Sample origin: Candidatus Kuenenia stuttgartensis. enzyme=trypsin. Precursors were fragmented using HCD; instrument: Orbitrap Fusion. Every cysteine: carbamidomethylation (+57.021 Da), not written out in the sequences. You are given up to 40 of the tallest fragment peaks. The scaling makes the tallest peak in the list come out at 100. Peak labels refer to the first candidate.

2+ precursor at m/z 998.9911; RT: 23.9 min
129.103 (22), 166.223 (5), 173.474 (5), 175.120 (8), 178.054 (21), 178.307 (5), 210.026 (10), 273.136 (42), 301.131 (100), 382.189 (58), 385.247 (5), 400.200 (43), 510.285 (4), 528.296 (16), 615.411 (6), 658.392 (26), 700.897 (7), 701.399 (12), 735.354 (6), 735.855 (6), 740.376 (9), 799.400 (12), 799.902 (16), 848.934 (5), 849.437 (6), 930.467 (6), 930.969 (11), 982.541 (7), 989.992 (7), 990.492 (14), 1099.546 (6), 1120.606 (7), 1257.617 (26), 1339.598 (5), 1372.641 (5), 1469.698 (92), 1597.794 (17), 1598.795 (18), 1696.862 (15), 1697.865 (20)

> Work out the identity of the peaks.
301.13 = b2 | 1469.70 = y12 | 382.19 = b3-H2O | 400.20 = b3 | 273.14 = a2 | 658.39 = y5 | 1257.62 = y10 | 1697.87 = y14 iso1 | 1598.80 = y13 iso1 | 1597.79 = y13 | 799.90 = y13++ iso1 | 528.30 = b4 | 1696.86 = y14 | 990.49 = prec-NH3++ | 799.40 = y13++ | 930.97 = y15++ iso1 | 740.38 = b6 | 175.12 = y1 | 989.99 = prec-H2O++ | 735.86 = y12++ iso1 | 930.47 = y15++ | 1099.55 = y8 | 849.44 = y14++ iso1 | 735.35 = y12++ | 848.93 = y14++ | 1339.60 = b11 | 1372.64 = y11 | 510.29 = b4-H2O

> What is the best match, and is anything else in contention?
HYVKPDGTYYDQLLER, probability 99%

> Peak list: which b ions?
b2, b3, b4, b6 and b11.

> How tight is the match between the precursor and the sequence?
That is an error of -0.7 ppm, since the calculated m/z is 998.9918.